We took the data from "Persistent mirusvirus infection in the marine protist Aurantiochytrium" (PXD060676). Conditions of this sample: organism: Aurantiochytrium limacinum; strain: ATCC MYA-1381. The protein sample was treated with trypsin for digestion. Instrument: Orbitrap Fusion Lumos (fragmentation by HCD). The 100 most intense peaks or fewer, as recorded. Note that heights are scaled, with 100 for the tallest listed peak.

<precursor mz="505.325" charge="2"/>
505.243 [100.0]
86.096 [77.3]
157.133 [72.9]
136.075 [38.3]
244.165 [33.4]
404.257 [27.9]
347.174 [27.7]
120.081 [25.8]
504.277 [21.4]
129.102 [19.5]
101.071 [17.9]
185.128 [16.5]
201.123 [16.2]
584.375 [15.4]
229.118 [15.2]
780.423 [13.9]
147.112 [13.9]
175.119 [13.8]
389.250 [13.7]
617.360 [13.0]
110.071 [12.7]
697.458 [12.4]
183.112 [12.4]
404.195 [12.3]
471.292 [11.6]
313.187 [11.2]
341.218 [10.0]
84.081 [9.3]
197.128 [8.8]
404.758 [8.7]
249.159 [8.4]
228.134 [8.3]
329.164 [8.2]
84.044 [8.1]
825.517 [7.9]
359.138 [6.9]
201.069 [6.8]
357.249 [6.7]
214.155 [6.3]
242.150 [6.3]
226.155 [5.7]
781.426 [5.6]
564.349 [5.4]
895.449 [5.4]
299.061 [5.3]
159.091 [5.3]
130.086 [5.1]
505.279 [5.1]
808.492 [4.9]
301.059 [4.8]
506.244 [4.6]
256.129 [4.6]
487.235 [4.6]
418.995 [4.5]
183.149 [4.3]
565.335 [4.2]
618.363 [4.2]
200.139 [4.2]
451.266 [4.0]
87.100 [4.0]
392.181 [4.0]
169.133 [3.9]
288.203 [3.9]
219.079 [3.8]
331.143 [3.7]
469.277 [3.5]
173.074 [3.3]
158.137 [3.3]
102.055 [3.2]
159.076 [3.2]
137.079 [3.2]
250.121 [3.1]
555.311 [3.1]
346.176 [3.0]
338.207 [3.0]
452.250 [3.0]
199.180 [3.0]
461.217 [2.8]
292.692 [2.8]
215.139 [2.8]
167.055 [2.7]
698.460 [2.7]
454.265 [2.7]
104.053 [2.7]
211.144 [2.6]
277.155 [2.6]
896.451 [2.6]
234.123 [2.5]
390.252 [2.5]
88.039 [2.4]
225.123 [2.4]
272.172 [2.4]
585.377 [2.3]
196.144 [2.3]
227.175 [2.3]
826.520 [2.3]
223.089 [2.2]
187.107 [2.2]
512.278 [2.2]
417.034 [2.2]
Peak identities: [(147.11, "y1"), (244.17, "y2"), (357.25, "y3"), (471.29, "y4"), (584.38, "y5"), (292.69, "y5^2"), (697.46, "y6"), (825.52, "y7"), (185.13, "b2"), (313.19, "b3"), (129.10, "y1-H2O"), (130.09, "y1-NH3"), (226.16, "y2-H2O"), (454.27, "y4-NH3"), (808.49, "y7-NH3"), (157.13, "a2"), (341.22, "int. IIN"), (469.28, "int. QIIN"), (84.04, "immonium Q-NH3"), (84.08, "immonium K-NH3"), (86.10, "immonium L/I"), (101.07, "immonium Q"), (87.10, "immonium L/I iso1"), (158.14, "a2 iso1"), (585.38, "y5 iso1"), (698.46, "y6 iso1"), (826.52, "y7 iso1")]
First choice: AIQIINLPK
Reliability: 99%
Chemical formula: C47H84N12O12; Matched intensity: 39%; Measured neutral mass: 1008.635 Da; Residues whose order the peaks leave open: A1-I2